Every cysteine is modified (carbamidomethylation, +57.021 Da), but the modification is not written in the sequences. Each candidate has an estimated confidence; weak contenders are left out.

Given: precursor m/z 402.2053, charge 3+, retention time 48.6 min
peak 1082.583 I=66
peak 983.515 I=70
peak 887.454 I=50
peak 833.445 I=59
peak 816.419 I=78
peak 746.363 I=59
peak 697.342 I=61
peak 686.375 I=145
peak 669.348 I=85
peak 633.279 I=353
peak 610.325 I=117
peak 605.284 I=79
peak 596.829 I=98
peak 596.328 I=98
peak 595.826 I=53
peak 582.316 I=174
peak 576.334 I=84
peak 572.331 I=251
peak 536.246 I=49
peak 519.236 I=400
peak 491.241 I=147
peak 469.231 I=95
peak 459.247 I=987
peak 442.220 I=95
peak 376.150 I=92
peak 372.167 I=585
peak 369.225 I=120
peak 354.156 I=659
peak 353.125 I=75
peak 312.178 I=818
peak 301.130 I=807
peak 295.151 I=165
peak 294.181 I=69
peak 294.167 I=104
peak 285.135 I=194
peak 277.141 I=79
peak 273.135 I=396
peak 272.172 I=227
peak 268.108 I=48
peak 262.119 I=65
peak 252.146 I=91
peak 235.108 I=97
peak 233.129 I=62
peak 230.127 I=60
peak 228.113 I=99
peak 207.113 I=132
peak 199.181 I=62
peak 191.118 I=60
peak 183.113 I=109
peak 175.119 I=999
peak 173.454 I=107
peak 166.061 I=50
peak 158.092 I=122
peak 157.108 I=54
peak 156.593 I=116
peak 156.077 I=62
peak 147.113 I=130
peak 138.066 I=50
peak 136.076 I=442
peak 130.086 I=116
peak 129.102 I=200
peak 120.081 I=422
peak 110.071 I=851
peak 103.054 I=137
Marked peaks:
175.119 → y1
312.178 → y2
156.593 → y2 2+
459.247 → y3
230.127 → y3 2+
572.331 → y4
686.375 → y5
833.445 → y6
301.130 → b2
372.167 → b3
519.236 → b4
633.279 → b5
746.363 → b6
157.108 → y1-H2O
158.092 → y1-NH3
294.167 → y2-H2O
295.151 → y2-NH3
442.220 → y3-NH3
669.348 → y5-NH3
816.419 → y6-NH3
887.454 → y7-NH3
354.156 → b3-H2O
273.135 → a2
491.241 → a4
605.284 → a5
207.113 → int YA-CO
235.108 → int YA
262.119 → int FN
285.135 → int FH
110.071 → imm. H
120.081 → imm. F
136.076 → imm. Y
Possible sequences:
  HYAFNLFHR 99%
Mods: none
Calculated mass: 1203.5938 Da
Precursor mass error: +0.3 ppm
Intensity explained: 77%
Precursor neutral mass: 1203.594 Da
Order not fixed by the main ion series: H1-Y2

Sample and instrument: Species in the dataset: Sulfurospirillum multivorans and Sulfurospirillum cavolei NBRC 109482. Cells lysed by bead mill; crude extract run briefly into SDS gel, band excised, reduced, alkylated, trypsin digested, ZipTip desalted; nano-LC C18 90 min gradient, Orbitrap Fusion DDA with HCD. Experimental condition: material: cells; extract: crude extract, short SDS gel cleanup. Digestion protease: trypsin. Spectra were acquired by HCD fragmentation; the instrument was Orbitrap Fusion.